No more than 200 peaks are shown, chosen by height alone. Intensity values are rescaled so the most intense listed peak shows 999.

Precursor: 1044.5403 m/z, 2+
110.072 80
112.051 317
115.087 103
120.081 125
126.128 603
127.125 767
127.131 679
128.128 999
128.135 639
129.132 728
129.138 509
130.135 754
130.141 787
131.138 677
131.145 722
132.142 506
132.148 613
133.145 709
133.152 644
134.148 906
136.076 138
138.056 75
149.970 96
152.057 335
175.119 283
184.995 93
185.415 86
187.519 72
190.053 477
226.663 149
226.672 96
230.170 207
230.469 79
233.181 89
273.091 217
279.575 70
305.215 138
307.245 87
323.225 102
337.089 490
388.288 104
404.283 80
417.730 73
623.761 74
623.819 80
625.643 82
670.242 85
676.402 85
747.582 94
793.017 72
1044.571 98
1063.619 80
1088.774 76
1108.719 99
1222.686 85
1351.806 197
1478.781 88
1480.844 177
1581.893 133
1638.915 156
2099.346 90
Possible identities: {"[+42.0106]-M[+15.9949]M[+15.9949]LGTEGGEGFVVK[+304.2071]VR": "99%"}
Modifications: acetylation on the N-terminus, oxidation on M1, oxidation on M2 and a TMTpro tag on K14 | Error: -2.7 ppm | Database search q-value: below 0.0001 | Organism: Homo sapiens | Stretches of unproven order: G7-E9, G10-V15
Assigned peaks: imm(F) at 120.081; reporter at 126.128; reporter at 127.125; reporter at 127.131; reporter at 128.128; reporter at 128.135; reporter at 129.132; reporter at 129.138; reporter at 130.135; reporter at 130.141; reporter at 131.138; reporter at 131.145; reporter at 132.142; reporter at 132.148; reporter at 133.145; reporter at 133.152; reporter at 134.148; y1 at 175.119; b1 at 190.053; b2-CH4SO at 273.091; cleaved tag at 305.215; b2 at 337.089; y10++ at 676.402; y7 at 1108.719; y10 at 1351.806; y11 at 1480.844; y12 at 1581.893; y13 at 1638.915

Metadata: Origin (species): Homo sapiens. Enzymatic digestion was performed using trypsin. Tandem mass spectra were obtained on Orbitrap Exploris 480 by means of HCD fragmentation.